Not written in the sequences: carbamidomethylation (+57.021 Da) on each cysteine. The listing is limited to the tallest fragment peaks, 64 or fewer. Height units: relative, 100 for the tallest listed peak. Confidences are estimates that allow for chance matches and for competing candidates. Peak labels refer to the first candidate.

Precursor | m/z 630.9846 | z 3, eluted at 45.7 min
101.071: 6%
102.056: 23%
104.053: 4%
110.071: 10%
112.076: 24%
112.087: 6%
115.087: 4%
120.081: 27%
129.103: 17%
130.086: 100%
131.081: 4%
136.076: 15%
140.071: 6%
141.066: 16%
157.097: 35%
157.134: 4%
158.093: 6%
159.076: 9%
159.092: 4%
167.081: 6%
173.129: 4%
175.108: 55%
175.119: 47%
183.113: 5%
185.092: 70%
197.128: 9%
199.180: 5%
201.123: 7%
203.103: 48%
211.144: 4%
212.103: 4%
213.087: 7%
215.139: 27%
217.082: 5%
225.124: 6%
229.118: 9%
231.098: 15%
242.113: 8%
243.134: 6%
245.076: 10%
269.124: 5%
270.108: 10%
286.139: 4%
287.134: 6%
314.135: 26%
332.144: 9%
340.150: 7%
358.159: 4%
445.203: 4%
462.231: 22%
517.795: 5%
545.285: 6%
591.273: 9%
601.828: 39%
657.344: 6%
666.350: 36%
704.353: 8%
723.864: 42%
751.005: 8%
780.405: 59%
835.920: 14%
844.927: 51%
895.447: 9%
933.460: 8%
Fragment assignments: 101.07 -> Imm-Q | 102.06 -> Imm-E | 112.09 -> Imm-R-NH3 | 131.08 -> internal SA-CO | 141.07 -> internal SA-H2O | 158.09 -> y1-NH3 | 159.08 -> internal SA | 175.11 -> a2 | 175.12 -> y1 | 185.09 -> b2-H2O | 201.12 -> internal LD-CO | 203.10 -> b2 | 213.09 -> internal TE-H2O | 215.14 -> internal EL-CO | 217.08 -> internal ES | 225.12 -> internal EL-H2O | 229.12 -> internal LD | 231.10 -> internal TE | 243.13 -> internal EL | 245.08 -> internal DE | 287.13 -> y2-NH3 | 314.14 -> b3-H2O | 332.14 -> b3 | 340.15 -> internal ELD-H2O | 358.16 -> internal ELD | 445.20 -> y4-NH3 | 462.23 -> y4 | 545.29 -> y9²⁺ | 591.27 -> y5 | 601.83 -> y10²⁺ | 657.34 -> y11-H2O²⁺ | 666.35 -> y11²⁺ | 704.35 -> y6 | 723.86 -> y12²⁺ | 780.41 -> y13²⁺ | 835.92 -> y14-H2O²⁺ | 844.93 -> y14²⁺ | 895.45 -> y15²⁺ | 933.46 -> y8
Suggested sequence: TTELDELRTQLESAER (prob. 0.99)
Modified residues: none | Formula: C77H131N23O32 | Error: -0.6 ppm | Bonds covered: 12 of 15 | Order not fixed by the main ion series: T9-Q10, S13-E15

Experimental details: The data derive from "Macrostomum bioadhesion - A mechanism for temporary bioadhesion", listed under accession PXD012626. Species sampled: Macrostomum lignano. Experimental condition: strain: DV1. Proteins were subjected to digestion with trypsin. Acquisition details: instrument Q Exactive, fragmentation HCD.